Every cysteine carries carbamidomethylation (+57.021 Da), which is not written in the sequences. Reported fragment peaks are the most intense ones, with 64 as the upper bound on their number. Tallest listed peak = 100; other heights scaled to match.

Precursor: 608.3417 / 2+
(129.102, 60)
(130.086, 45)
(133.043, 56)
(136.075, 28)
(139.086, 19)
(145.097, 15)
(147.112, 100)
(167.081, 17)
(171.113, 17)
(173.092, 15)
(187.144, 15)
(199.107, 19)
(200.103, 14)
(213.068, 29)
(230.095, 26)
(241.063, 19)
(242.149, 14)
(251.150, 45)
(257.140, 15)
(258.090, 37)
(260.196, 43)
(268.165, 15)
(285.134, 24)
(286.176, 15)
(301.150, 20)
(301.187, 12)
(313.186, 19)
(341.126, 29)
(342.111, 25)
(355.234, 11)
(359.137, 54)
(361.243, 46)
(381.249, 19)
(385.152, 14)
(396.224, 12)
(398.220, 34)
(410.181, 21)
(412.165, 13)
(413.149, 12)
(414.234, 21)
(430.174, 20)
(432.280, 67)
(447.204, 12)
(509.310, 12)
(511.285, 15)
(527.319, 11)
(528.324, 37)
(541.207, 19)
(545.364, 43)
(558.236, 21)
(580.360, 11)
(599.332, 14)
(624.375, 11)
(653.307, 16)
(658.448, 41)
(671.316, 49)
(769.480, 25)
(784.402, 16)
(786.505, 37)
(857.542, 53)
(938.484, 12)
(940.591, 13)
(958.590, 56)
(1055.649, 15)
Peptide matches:
1. CPTAQLIATLK | 99%
Modifications: only the fixed ones
Molecular formula: C53H94N14O16S
Calculated mass: 1214.6693 Da
Matched intensity: 74%
Neutral mass: 1214.669 Da
Fragment matches: 129.102: y1-H2O; 130.086: y1-NH3; 133.043: a1; 145.097: internal TA-CO; 147.112: y1; 171.113: internal PT-CO; 173.092: internal TA; 199.107: internal PT; 200.103: internal AQ; 230.095: a2; 242.149: internal QL; 258.090: b2; 260.196: y2; 268.165: internal IAT-H2O; 286.176: internal IAT; 301.150: internal TAQ; 313.186: internal AQL; 341.126: b3-H2O; 355.234: internal QLI; 359.137: b3; 361.243: y3; 412.165: b4-H2O; 414.234: internal TAQL; 430.174: b4; 432.280: y4; 511.285: internal PTAQL; 528.324: y10 2+; 541.207: b5-NH3; 545.364: y5; 558.236: b5; 599.332: precursor-H2O 2+; 653.307: b6-H2O; 658.448: y6; 671.316: b6; 769.480: y7-NH3; 784.402: b7; 786.505: y7; 857.542: y8; 958.590: y9; 1055.649: y10

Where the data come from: Sample from Homo sapiens. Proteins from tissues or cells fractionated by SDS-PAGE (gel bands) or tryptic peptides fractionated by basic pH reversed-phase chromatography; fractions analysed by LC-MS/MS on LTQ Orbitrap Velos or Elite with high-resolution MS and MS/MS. Sample details: clinical group: histologically normal; time: adult; material: platelets; extract: SDS-PAGE gel protein fractionation; method: gel fractionation, LTQ Orbitrap Elite; fraction: 22. Which fragmentation method? HCD.